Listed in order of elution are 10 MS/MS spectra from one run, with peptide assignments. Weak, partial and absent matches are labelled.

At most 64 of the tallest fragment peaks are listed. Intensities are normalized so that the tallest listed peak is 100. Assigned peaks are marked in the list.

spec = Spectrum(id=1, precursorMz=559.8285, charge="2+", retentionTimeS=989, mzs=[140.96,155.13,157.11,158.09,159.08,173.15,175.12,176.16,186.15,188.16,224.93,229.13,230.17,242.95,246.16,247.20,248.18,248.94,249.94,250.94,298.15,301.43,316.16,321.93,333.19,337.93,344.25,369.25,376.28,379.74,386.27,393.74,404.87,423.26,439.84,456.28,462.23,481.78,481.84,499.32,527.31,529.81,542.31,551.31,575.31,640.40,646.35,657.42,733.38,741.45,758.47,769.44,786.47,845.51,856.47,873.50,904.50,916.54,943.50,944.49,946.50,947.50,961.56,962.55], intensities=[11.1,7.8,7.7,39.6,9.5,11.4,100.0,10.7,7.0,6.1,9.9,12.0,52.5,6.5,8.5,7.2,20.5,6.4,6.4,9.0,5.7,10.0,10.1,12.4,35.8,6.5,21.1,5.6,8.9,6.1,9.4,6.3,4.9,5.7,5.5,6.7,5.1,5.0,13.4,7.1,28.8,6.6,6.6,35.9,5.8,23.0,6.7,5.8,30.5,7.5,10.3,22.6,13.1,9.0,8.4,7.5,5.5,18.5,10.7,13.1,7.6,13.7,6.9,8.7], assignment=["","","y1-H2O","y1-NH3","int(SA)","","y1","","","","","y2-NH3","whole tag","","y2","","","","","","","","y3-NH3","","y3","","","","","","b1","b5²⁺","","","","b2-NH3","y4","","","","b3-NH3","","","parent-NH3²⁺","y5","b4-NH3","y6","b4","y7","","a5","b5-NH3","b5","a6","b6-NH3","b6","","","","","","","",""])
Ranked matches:
1. [TMT6plex]-RSALESAR [99%]

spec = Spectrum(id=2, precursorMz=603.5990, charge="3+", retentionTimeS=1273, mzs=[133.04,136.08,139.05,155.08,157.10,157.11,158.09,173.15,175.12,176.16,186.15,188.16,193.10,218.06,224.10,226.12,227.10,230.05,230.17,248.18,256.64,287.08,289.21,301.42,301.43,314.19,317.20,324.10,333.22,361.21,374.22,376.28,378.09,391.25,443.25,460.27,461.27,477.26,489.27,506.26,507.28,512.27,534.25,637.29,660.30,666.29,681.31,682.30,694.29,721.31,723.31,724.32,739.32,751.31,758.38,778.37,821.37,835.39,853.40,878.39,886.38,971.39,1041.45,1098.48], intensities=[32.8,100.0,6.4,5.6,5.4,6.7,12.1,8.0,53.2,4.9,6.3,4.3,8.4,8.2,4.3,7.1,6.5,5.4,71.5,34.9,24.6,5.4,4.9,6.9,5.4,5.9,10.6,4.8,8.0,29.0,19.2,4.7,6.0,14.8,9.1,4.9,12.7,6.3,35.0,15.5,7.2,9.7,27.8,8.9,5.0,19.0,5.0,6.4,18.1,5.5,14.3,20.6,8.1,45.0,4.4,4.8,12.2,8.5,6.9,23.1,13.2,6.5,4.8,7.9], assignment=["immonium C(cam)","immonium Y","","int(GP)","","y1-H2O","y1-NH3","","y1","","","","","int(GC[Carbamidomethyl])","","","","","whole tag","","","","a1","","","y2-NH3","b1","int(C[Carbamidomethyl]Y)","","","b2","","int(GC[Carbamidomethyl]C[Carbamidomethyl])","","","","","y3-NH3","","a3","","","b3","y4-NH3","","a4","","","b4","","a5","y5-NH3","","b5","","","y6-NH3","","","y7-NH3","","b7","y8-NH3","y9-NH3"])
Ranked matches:
1. [TMT6plex]-SGC[Carbamidomethyl]C[Carbamidomethyl]GYGPSC[Carbamidomethyl]YRR [99%]

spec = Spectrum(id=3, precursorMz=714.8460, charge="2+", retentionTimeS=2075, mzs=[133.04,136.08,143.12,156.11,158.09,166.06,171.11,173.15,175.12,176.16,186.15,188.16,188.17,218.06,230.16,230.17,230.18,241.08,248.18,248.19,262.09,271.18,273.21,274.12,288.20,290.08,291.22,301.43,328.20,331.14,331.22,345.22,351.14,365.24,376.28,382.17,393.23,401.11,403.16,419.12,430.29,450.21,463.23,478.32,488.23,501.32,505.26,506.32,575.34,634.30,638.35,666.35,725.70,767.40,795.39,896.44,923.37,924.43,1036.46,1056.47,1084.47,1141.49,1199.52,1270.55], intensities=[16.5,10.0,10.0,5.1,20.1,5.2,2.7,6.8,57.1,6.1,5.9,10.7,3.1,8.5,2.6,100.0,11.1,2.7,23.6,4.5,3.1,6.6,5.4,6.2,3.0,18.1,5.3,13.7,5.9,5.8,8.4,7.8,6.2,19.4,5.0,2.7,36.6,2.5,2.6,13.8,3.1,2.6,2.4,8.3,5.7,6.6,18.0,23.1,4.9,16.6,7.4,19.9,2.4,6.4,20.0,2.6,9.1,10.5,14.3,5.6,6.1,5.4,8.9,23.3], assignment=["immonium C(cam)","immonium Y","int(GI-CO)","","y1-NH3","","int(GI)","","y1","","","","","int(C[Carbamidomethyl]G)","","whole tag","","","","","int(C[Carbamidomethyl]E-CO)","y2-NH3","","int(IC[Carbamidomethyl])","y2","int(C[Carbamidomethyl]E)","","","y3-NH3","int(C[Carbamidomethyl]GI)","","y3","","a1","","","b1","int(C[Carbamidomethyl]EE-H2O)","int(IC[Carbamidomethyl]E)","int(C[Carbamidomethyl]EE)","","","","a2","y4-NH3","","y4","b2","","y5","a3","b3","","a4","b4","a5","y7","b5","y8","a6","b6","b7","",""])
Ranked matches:
1. [TMT6plex]-YIC[Carbamidomethyl]EEC[Carbamidomethyl]GIR [99%]

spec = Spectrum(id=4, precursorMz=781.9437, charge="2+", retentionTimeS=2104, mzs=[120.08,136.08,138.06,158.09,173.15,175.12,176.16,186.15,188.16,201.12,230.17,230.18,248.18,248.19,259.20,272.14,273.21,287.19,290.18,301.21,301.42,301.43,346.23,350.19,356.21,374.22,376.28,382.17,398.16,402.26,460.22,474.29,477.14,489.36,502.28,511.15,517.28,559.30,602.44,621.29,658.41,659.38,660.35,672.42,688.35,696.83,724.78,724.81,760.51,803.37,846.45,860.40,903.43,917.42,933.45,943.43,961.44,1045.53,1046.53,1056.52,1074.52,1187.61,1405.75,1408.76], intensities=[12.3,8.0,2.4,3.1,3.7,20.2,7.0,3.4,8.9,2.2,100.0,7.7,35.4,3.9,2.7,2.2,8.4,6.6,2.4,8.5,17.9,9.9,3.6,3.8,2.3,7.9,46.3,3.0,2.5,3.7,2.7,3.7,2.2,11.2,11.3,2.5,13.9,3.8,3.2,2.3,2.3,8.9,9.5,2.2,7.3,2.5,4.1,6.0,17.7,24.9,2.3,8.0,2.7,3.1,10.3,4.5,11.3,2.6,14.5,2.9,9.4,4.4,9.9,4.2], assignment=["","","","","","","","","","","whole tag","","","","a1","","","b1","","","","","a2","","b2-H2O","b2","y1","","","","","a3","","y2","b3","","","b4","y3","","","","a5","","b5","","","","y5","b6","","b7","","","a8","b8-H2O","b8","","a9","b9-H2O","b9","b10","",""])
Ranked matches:
1. [TMT6plex]-GSQGEDGTLIK[TMT6plex] [99%]

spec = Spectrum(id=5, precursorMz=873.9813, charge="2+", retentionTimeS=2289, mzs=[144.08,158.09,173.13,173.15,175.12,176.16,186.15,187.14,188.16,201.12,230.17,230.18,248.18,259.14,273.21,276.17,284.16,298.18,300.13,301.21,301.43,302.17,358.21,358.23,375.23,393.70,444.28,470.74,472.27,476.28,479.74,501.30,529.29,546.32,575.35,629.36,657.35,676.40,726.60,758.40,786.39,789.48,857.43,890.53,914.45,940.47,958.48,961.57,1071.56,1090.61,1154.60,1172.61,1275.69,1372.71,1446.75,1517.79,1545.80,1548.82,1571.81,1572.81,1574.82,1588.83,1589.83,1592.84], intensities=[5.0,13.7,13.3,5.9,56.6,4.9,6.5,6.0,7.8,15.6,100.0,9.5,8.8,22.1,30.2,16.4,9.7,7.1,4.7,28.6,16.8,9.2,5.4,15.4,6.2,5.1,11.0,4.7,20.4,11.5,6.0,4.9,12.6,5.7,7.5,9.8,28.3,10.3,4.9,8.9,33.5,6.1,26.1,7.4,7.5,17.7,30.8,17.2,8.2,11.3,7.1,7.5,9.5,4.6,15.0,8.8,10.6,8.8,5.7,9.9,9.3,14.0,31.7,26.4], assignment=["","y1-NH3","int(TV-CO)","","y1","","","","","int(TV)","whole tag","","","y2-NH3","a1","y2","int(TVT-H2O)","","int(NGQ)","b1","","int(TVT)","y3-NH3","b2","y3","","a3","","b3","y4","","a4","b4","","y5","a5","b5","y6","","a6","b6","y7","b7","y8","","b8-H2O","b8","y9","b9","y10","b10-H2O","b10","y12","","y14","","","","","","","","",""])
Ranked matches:
1. [TMT6plex]-AGNGQEATITVTVTR [99%]

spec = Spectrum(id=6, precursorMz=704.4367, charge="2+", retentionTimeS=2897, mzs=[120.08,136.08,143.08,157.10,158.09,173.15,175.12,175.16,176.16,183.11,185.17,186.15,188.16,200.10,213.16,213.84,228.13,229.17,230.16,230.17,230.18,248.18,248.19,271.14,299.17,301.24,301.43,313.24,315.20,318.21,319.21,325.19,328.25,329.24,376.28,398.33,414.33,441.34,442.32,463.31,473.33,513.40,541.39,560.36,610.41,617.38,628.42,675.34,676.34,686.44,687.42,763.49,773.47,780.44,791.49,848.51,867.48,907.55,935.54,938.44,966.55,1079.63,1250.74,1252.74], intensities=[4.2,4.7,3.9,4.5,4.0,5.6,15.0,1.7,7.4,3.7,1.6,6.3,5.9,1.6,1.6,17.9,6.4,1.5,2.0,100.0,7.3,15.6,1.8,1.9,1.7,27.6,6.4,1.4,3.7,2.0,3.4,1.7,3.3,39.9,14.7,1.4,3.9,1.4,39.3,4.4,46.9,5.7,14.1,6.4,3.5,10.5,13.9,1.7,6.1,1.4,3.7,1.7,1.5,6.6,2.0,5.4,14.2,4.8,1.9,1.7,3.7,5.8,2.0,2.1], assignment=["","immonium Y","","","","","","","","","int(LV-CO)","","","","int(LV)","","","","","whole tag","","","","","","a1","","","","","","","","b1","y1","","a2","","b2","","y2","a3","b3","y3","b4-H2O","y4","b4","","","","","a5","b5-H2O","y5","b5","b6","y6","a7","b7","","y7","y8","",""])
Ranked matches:
1. [TMT6plex]-VLVSYGSPK[TMT6plex] [99%]

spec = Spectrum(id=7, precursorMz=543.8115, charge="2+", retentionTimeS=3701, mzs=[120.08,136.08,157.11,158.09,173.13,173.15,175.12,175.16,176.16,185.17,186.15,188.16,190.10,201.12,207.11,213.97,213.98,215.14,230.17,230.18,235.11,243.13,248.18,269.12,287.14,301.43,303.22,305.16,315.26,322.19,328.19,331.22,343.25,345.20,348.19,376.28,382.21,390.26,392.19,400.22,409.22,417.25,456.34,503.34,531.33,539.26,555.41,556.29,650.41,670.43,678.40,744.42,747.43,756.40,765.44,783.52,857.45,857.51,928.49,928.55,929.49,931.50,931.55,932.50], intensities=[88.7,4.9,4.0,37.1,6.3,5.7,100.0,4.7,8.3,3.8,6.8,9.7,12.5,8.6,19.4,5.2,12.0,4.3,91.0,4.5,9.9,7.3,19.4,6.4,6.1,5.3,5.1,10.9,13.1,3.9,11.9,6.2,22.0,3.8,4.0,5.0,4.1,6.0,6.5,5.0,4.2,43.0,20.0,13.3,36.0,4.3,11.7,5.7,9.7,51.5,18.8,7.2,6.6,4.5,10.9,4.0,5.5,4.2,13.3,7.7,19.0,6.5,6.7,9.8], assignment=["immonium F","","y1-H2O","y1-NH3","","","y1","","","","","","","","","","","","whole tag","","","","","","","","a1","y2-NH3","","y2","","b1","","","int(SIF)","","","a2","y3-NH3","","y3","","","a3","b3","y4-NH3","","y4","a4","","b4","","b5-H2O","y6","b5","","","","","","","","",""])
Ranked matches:
1. [TMT6plex]-TSIFSFR [45%]
2. [TMT6plex]-TSLFSFR [45%]
Mass alone cannot separate the I and L versions.

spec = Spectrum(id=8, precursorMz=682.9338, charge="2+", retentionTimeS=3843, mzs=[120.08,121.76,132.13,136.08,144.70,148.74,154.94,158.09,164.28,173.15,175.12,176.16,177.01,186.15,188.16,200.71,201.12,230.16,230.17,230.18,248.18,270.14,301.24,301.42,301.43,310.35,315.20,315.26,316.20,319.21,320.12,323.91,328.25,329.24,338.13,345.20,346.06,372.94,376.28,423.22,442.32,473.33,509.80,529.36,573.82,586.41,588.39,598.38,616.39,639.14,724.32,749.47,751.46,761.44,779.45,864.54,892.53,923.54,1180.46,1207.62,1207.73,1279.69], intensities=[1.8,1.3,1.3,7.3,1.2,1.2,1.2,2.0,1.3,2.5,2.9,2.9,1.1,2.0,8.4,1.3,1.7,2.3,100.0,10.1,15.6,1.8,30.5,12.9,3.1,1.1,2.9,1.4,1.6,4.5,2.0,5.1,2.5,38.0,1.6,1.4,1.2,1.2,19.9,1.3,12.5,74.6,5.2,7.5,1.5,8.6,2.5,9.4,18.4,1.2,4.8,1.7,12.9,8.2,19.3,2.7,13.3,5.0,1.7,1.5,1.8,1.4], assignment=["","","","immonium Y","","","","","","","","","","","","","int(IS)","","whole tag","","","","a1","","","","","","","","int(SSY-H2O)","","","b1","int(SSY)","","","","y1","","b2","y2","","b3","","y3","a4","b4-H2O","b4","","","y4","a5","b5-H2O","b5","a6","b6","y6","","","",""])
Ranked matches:
1. [TMT6plex]-VISSYLPK[TMT6plex] [99%]

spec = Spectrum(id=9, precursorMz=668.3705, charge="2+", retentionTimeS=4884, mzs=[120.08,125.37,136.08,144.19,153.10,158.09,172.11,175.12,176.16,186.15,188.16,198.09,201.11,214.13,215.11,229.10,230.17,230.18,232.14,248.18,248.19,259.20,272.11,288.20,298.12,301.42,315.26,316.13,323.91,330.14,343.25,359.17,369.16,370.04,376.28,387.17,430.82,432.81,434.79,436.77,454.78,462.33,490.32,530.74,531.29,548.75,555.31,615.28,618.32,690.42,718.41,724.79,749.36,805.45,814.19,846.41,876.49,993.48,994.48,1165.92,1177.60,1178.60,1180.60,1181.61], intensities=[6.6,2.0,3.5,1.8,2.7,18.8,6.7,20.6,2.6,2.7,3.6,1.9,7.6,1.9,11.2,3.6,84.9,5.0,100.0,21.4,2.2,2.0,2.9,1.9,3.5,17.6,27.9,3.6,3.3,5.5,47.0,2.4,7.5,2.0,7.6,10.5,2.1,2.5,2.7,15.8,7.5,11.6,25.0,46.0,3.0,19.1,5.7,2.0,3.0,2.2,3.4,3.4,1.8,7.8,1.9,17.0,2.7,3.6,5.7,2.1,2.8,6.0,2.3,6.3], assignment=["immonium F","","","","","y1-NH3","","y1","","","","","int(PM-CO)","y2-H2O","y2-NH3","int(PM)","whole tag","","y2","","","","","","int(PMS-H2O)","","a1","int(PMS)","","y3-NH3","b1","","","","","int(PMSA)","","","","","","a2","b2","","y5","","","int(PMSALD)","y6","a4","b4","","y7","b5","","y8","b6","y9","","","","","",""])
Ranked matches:
1. [TMT6plex]-LFPMSALDGR [99%]

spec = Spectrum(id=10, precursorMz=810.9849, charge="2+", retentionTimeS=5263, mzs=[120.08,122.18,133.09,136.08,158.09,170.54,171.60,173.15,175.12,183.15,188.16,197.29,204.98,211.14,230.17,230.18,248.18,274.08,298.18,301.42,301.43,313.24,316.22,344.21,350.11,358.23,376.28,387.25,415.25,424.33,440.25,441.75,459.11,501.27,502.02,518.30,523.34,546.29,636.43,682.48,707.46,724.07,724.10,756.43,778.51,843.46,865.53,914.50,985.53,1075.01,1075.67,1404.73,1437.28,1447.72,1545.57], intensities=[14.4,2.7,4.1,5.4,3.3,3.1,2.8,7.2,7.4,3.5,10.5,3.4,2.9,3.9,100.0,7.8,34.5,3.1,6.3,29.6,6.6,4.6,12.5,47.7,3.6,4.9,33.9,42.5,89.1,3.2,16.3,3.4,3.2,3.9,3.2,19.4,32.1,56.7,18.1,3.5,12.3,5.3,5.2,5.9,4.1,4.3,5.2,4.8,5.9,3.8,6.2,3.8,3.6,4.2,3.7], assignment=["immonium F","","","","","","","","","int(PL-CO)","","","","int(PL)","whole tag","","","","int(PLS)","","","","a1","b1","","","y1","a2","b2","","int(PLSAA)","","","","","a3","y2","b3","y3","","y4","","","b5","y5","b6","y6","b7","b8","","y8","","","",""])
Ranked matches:
1. [TMT6plex]-NAMPLSAAIFK[TMT6plex] [99%]

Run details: The sample derives from Mus musculus. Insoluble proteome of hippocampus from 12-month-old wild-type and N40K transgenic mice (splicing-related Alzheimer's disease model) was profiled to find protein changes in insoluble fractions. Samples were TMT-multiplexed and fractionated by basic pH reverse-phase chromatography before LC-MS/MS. Hippocampus extracted with RIPA; insoluble pellet in 8 M urea/2% SDS, in-gel digestion, TMT labeling, basic pH RP-HPLC into 80 fractions, 2.5 h C18 nanoLC gradient, Q Exactive HF data-dependent MS/MS. Conditions of this sample: run type: fraction series; material: hippocampus; time: 12 months of age; extract: RIPA-insoluble fraction (8 M urea, 2% SDS); tmt mix: wild type and N40K transgenic; fraction: 33. Proteins were cut into peptides with trypsin. Fragment spectra were generated by HCD and measured on Q Exactive HF.